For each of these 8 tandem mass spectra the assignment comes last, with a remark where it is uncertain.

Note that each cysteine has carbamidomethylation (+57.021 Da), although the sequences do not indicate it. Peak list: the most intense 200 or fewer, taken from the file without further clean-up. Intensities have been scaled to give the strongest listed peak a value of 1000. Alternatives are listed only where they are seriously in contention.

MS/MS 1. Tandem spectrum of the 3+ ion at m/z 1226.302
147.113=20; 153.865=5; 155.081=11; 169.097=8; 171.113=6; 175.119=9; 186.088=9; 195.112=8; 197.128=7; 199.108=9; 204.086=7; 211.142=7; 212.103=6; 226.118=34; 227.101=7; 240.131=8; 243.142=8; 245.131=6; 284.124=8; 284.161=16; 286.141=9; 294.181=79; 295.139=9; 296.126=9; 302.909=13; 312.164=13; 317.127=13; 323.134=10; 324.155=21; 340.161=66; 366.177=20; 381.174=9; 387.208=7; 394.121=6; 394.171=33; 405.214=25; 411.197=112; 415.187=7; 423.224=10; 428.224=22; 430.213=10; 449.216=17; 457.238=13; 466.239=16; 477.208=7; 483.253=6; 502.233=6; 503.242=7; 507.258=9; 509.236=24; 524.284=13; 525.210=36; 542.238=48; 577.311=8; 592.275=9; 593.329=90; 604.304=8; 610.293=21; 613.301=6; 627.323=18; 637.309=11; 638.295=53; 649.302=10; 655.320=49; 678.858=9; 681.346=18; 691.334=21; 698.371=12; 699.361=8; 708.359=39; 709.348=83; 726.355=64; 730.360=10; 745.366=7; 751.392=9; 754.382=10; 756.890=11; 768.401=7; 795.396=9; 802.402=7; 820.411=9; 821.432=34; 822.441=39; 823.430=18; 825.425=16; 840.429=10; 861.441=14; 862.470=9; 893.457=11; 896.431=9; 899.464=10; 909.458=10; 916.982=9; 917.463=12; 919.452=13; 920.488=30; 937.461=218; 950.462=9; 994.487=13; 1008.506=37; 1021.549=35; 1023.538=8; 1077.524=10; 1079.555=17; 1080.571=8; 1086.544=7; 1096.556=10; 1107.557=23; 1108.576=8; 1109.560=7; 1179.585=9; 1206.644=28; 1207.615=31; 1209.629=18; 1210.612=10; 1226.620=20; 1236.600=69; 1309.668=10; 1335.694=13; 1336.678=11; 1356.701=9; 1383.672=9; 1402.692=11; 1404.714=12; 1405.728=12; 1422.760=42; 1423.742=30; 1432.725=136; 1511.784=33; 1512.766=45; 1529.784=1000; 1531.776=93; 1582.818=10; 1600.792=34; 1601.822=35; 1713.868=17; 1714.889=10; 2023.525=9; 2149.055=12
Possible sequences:
#1 VNKDFGSIFSTLLPGANAMLAPPEGQTVLDGLEFK [0.99]
Mods: none
Bonds covered: 20 of 34
Ion assignments: 147.113 y1, 155.081 internal PG, 169.097 internal AP, 171.113 internal GL, 186.088 internal AN, 195.112 internal PP, 199.108 internal PE-CO, 211.142 internal LP, 226.118 internal PGA, 227.101 internal PE, 245.131 internal ML, 284.124 internal PEG, 286.141 internal LDG, 294.181 y2, 317.127 internal NAM, 324.155 internal PPE, 340.161 internal PGAN, 366.177 b7-NH3 2+, 381.174 internal PPEG, 387.208 internal AMLA, 405.214 y3-H2O, 411.197 internal PGANA, 423.224 y3, 430.213 internal NAML, 457.238 b4, 509.236 internal PPEGQ, 542.238 internal PGANAM, 593.329 y5, 604.304 b5, 691.334 y6-NH3, 708.359 y6, 730.360 b7-H2O, 751.392 b14-H2O 2+, 756.890 y14-NH3 2+, 821.432 y7, 861.441 b8, 916.982 b18 2+, 1008.506 b9, 1021.549 y9, 1077.524 b10-H2O, 1079.555 y21 2+, 1179.585 b11-NH3, 1206.644 y11, 1309.668 b12, 1335.694 y12, 1405.728 b13-NH3, 1422.760 b13, 1432.725 y13, 1511.784 y14-H2O, 1512.766 y14-NH3, 1529.784 y14, 1582.818 y15-H2O, 1600.792 y15, 1601.822 y31-H2O 2+

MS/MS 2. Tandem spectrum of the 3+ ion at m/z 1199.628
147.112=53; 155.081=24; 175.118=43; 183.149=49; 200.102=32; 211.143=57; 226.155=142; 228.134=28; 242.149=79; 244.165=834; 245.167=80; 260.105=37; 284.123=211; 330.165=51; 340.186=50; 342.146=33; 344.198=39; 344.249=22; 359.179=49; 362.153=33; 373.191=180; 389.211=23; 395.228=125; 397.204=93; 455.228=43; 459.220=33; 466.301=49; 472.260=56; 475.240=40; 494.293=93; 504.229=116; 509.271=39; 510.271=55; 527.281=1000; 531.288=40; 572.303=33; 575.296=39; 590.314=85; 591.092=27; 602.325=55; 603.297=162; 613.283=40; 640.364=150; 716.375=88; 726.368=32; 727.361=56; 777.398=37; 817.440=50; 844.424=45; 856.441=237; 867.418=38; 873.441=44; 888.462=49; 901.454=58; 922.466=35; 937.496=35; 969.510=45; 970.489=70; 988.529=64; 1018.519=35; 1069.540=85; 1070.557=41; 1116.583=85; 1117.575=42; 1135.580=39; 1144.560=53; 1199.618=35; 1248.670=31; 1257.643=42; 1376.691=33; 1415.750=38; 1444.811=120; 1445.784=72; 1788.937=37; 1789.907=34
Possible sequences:
#1 MLQMVLQGSVGTTVNQGPLEVAQVFLSEIPADPK [0.90]
Mods: none
Bonds covered: 14 of 33
Ion assignments: 147.112 y1, 155.081 internal GP, 183.149 internal PL-CO, 200.102 internal AQ, 211.143 internal PL, 226.155 y2-H2O, 228.134 internal QV, 242.149 internal LQ, 244.165 y2, 245.167 y2 M+1, 260.105 internal QM, 284.123 internal PAD, 330.165 internal LSE, 340.186 internal PLE, 344.198 internal MVL, 373.191 b3, 397.204 internal GPLE, 472.260 internal LQMV, 504.229 b4, 509.271 y5-H2O, 527.281 y5, 603.297 b5, 640.364 y6, 716.375 b6, 844.424 b7, 856.441 y8, 901.454 b8, 969.510 y9, 970.489 b9-H2O, 1069.540 b10-H2O, 1116.583 y10, 1144.560 b11, 1199.618 precursor 3+

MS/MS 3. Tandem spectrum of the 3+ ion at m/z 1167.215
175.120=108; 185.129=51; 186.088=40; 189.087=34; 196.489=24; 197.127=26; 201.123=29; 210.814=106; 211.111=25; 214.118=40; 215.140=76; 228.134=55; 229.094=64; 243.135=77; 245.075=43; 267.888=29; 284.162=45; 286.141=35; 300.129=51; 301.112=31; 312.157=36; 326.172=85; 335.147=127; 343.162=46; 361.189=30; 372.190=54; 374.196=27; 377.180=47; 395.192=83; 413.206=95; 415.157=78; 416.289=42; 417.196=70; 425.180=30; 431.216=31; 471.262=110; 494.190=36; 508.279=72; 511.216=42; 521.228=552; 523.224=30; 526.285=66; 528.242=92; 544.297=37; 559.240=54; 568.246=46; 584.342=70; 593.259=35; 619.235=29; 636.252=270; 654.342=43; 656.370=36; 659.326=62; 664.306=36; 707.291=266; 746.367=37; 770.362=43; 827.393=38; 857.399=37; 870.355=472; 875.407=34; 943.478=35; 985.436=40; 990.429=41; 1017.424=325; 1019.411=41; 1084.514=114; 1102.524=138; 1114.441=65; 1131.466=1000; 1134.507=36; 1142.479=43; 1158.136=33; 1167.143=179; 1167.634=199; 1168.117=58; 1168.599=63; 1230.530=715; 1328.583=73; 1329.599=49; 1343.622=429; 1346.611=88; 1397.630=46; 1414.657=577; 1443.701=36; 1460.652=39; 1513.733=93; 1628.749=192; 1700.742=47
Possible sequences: not identified

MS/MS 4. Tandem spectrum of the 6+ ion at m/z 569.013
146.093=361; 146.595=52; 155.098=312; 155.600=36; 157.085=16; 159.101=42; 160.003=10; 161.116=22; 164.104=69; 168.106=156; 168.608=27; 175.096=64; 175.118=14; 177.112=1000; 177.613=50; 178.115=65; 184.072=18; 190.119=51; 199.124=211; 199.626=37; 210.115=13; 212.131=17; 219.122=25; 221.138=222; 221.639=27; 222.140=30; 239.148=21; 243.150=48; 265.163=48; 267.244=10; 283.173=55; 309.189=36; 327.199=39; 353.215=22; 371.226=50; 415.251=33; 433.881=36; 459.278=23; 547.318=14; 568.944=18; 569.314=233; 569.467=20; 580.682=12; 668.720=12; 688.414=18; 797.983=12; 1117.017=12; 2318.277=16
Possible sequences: none found

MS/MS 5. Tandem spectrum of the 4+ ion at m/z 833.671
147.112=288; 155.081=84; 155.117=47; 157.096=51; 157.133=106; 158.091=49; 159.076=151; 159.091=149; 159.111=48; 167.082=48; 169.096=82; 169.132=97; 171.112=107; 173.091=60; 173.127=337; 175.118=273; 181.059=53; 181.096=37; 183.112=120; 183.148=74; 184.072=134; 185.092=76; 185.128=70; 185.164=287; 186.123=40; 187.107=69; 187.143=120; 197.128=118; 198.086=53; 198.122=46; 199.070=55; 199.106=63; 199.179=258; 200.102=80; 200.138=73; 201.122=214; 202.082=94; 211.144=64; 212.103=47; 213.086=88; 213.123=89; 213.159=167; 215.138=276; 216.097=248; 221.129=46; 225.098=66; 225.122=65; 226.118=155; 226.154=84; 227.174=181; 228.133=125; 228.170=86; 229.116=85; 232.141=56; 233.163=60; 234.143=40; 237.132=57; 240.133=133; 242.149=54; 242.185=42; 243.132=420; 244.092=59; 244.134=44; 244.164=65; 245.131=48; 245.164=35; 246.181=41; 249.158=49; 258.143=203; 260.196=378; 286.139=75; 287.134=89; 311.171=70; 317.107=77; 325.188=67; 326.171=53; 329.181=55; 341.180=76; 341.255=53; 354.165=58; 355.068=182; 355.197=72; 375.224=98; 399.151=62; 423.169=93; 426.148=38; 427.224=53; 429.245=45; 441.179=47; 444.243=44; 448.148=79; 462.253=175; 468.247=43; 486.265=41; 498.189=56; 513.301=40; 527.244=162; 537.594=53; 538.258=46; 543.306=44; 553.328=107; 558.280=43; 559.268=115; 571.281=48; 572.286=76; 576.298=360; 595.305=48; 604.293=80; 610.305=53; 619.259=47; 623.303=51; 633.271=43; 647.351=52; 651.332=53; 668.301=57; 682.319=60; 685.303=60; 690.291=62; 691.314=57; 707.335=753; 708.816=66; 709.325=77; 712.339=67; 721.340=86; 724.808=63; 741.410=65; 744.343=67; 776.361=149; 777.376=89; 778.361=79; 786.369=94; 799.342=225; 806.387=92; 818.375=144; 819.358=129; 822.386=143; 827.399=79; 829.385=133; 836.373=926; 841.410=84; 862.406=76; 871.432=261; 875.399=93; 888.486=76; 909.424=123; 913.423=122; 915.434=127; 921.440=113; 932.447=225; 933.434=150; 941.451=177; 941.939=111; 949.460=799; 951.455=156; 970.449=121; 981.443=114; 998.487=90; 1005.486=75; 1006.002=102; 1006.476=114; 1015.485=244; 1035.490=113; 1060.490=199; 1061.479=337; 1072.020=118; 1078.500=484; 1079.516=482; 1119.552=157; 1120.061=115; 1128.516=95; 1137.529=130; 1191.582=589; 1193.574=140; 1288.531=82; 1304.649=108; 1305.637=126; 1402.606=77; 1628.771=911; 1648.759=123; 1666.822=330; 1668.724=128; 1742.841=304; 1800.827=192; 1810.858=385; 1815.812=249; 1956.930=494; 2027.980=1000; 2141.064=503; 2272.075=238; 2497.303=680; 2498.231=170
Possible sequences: unassigned

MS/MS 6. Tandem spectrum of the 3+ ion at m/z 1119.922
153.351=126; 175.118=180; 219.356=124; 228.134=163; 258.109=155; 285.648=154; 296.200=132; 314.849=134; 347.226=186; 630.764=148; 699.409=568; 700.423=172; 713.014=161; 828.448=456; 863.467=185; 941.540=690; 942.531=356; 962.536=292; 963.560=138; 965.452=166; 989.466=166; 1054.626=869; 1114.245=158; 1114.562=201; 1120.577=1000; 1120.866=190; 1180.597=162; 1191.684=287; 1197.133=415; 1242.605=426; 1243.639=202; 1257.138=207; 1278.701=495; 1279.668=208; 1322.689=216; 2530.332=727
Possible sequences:
#1 EGISQEALHTQMLTAVQEISHLIEPLATAAR [0.90]
Mods: none
Bonds covered: 8 of 30
Source protein: Talin 1 (Tln1, A0A8C2QN44)
Taxon: Cricetulus griseus
Ion assignments: 175.118 y1, 228.134 internal VQ, 258.109 internal QE, 699.409 y7, 828.448 y8, 941.540 y9, 965.452 b9, 1054.626 y10, 1114.245 precursor-NH3 3+, 1191.684 y11, 1197.133 y22 2+, 1257.138 b23-NH3 2+, 1278.701 y12, 2530.332 b23

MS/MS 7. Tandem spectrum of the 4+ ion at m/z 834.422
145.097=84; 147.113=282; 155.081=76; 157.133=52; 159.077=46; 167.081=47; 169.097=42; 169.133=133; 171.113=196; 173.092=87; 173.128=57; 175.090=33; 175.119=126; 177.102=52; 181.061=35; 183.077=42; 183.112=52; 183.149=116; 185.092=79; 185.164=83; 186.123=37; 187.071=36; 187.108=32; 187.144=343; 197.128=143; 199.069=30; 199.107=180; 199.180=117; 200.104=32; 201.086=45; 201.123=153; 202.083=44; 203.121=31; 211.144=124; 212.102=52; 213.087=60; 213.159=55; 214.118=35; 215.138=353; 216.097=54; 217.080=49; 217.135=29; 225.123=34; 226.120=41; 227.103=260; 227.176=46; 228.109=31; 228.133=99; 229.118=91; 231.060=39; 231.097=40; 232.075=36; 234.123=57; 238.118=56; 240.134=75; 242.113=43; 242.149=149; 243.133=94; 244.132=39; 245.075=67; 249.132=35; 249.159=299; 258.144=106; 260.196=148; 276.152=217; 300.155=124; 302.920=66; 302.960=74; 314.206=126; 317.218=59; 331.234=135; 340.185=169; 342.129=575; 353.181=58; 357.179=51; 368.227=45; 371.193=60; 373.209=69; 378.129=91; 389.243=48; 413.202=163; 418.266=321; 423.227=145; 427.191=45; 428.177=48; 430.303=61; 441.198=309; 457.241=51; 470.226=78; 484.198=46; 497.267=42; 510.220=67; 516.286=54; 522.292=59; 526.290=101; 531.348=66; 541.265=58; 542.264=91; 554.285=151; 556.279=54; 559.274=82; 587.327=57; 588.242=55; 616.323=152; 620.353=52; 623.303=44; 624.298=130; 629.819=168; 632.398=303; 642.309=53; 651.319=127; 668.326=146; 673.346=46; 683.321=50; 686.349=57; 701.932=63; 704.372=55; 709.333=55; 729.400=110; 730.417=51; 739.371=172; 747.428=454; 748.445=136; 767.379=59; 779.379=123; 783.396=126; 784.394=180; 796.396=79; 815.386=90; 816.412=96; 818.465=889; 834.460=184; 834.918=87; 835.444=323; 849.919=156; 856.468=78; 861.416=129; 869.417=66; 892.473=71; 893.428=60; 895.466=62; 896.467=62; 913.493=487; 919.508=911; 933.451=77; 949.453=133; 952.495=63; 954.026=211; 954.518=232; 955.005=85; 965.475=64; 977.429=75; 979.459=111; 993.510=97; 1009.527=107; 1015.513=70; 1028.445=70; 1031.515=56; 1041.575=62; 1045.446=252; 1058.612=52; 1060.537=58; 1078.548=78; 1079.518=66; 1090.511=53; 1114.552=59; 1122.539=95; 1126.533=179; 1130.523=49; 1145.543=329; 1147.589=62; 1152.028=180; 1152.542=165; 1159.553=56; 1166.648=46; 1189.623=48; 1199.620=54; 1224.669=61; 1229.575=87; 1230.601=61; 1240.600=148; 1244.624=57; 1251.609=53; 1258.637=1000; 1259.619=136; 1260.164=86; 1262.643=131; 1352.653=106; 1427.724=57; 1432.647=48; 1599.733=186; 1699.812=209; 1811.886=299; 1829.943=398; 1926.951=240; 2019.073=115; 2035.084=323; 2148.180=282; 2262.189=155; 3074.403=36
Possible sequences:
#1 KKEPVGDDEFIPEDVLNFDDLTADTLSALK [0.98]
Mods: none
Bonds covered: 17 of 29
Source protein: Serine--tRNA ligase, cytoplasmic (SARS1, P26636)
Taxon: Cricetulus griseus
Ion assignments: 147.113 y1, 201.123 y4-NH3 2+, 242.149 b4 2+, 260.196 y2, 314.206 y3-NH3, 331.234 y3, 340.185 internal IPE, 342.129 internal PED, 368.227 b3-H2O, 373.209 internal TLSA, 378.129 internal FDD, 418.266 y4, 441.198 internal PEDV, 531.348 y5, 554.285 internal PEDVL, 629.819 b11 2+, 632.398 y6, 668.326 internal PEDVLN, 747.428 y7, 818.465 y8, 849.919 b15 2+, 919.508 y9, 1145.543 b10, 1152.028 b20 2+, 1240.600 b11-H2O, 1244.624 y12-H2O, 1258.637 b11, 1262.643 y12, 1599.733 b14, 1811.886 b16

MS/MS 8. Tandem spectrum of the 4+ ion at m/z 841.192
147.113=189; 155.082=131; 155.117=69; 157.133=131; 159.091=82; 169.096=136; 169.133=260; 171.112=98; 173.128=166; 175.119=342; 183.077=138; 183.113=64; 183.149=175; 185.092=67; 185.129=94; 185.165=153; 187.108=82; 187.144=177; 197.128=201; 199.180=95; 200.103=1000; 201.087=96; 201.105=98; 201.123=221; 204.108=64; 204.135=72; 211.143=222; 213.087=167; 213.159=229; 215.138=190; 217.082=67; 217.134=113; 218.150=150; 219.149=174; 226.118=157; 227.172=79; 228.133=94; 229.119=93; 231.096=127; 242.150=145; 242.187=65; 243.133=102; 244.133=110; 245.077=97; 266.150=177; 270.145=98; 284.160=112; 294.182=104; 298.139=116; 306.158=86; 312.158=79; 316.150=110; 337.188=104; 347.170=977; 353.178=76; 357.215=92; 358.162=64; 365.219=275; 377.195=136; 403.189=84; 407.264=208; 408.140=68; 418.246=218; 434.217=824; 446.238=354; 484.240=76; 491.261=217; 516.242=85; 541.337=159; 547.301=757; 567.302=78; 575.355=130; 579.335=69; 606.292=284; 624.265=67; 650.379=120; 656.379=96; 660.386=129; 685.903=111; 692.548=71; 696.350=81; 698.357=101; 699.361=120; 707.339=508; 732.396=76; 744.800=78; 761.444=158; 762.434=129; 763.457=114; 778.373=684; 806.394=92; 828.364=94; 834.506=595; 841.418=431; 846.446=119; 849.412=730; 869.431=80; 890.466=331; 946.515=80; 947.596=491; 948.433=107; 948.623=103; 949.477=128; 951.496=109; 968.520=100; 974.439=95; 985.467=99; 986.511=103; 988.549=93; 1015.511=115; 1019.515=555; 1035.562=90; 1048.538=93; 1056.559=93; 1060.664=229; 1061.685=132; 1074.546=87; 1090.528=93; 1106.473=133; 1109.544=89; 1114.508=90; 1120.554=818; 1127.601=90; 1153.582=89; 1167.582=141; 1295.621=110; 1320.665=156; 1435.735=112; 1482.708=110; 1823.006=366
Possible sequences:
#1 AILKDPPVILYDEATSSLDSITEETILGAMR [0.99]
Mods: none
Bonds covered: 17 of 30
Ion assignments: 157.133 a2, 175.119 y1, 185.129 b2, 242.150 internal LGA, 294.182 internal PPV, 298.139 internal SLD-H2O, 306.158 y2, 316.150 internal SLD, 357.215 internal LKD, 377.195 y3, 407.264 internal PPVI, 408.140 internal YDE, 434.217 y4, 541.337 b5, 547.301 y5, 660.386 y6, 761.444 y7, 834.506 b8, 890.466 y8, 947.596 b9, 1019.515 y9, 1056.559 b20-NH3 2+, 1060.664 b10, 1120.554 y10, 1320.665 y12, 1435.735 y13

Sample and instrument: Material from Cricetulus griseus was analysed. The study asks why mutant Chinese hamster ovary cells (CHO-MG) take up less polyamine and resist the polyamine synthesis inhibitor MGBG. Label-free membrane proteomics compared four biological replicates each of wild-type CHO and CHO-MG cells, alongside genome sequencing and knockdown or complementation of ATP13A3. enzyme=trypsin. The peptides were measured on Q Exactive HF. Charge deconvolution was applied to those fragments whose charge was readable.